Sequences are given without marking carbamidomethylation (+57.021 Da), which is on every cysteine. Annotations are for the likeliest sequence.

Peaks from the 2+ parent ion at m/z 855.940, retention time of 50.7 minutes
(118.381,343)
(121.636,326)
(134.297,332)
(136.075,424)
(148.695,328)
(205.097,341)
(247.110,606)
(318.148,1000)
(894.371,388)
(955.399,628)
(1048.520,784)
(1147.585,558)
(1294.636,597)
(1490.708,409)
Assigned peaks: b2 (247.11); b3 (318.15); y12 (1048.52); y13 (1147.59)
Match: M(+15.99)VAVFVGGTSGIGEATAK (tentative)

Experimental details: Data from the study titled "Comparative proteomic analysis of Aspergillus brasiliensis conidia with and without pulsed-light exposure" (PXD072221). Sample source (organism): Aspergillus brasiliensis CBS 101740. Conditions of this sample: strain: CBS 101740; material: conidia; treatment: pulsed light; dose: 1.24 J/cm2. For digestion, trypsin was used. Data were collected on Q Exactive HF.